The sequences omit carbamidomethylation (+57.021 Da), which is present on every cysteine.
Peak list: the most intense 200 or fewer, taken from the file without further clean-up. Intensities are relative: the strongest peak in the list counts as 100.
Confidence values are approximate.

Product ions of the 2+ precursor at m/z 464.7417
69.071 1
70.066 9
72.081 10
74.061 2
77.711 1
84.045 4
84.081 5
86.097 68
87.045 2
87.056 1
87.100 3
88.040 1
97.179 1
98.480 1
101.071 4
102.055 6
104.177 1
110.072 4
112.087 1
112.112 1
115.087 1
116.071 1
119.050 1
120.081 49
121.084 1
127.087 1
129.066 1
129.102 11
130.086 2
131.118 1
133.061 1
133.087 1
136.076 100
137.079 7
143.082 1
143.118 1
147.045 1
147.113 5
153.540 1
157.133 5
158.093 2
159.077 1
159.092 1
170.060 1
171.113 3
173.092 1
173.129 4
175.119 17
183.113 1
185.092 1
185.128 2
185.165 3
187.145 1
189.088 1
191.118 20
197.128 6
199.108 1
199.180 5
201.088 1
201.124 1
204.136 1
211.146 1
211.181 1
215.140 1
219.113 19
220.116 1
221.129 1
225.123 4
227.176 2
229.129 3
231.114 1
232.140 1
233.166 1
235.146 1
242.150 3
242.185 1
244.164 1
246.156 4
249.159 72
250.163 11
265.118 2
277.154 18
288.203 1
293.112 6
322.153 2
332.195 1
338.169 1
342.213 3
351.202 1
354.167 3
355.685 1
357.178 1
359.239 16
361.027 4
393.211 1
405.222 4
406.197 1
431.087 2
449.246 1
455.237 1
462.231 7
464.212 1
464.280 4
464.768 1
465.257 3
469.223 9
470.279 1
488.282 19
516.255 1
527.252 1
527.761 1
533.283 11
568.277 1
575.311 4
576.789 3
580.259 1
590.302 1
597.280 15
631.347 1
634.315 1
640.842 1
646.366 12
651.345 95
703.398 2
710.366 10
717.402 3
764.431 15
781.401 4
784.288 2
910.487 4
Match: FAIQFM(+15.99)R
How sure: 90%
Chemical formula: C43H65N11O10S
Monoisotopic mass: 927.4637 Da
Error: +5.6 ppm
Share of listed intensity explained: 32%
Cleavages seen: 6 of 6
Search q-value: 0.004
Order not fixed by the main ion series: none
Fragment ions: 175.119 -> y1 | 322.153 -> y2 | 469.223 -> y3 | 597.280 -> y4 | 710.366 -> y5 | 355.685 -> y5++ | 781.401 -> y6 | 219.113 -> b2 | 332.195 -> b3 | 158.093 -> y1-NH3 | 405.222 -> y3-CH4SO | 533.283 -> y4-CH4SO | 580.259 -> y4-NH3 | 646.366 -> y5-CH4SO | 717.402 -> y6-CH4SO | 590.302 -> b5-NH3 | 191.118 -> a2 | 84.045 -> Imm-Q-NH3 | 86.097 -> Imm-L/I | 101.071 -> Imm-Q | 112.087 -> Imm-R-NH3 | 120.081 -> Imm-F | 87.100 -> Imm-L/I isotope | 121.084 -> Imm-F isotope | 220.116 -> b2 isotope

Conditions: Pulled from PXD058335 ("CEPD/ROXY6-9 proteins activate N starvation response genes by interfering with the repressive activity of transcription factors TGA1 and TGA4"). The sample was obtained from Arabidopsis thaliana. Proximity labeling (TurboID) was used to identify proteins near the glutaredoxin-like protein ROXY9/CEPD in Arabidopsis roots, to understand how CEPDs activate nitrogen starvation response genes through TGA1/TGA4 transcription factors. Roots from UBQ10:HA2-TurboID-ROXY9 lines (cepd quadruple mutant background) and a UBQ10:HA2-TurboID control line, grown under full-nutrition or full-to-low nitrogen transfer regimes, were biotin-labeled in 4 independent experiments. Sample details: strain: Col-0; material: root; treatment: biotin 150 µM, 1 h; extract: streptavidin pull-down of biotinylated proteins. Enzyme used for proteolysis: trypsin. Tandem mass spectra were obtained on Q Exactive HF. Fragment m/z values are singly charged equivalents where a charge could be assigned, and as recorded otherwise.